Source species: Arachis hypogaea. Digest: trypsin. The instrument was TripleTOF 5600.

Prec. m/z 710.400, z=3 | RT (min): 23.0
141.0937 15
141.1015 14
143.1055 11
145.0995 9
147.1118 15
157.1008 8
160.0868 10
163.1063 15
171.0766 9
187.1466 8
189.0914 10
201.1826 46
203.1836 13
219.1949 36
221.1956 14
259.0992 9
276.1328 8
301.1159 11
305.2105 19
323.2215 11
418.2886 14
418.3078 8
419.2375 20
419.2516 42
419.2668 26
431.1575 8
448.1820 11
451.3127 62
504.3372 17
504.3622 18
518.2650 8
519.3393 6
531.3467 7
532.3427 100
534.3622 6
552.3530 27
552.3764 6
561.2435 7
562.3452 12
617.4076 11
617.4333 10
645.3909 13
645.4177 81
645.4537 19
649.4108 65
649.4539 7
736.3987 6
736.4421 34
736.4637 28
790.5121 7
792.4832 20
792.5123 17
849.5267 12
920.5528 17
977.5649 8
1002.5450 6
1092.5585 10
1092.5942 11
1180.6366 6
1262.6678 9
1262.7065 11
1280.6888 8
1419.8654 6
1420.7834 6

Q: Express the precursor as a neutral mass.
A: That works out to 2128.178 Da: (m/z − 1.00728) × 3.

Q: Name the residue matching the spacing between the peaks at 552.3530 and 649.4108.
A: A difference of 97.0578 is observed; it matches proline (P), residue mass 97.0528.

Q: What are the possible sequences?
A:
1. (+304.21)-NLIFQGDSTISPTK(+304.21), 0.99

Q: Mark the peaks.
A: 276.1328 = int FQ | 305.2105 = whole tag | 419.2516 = b1 | 448.1820 = int FQGD | 451.3127 = y1 | 504.3372 = a2 | 532.3427 = b2 | 552.3530 = y2 | 617.4333 = a3 | 645.4177 = b3 | 649.4108 = y3 | 736.4421 = y4 | 792.4832 = b4 | 849.5267 = y5 | 920.5528 = b5 | 977.5649 = b6 | 1092.5942 = b7 | 1262.6678 = b9-H2O | 1280.6888 = b9

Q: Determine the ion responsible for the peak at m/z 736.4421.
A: What appears at m/z 736.4421 is y4, namely the last 4 residues (SPTK), charge 1+.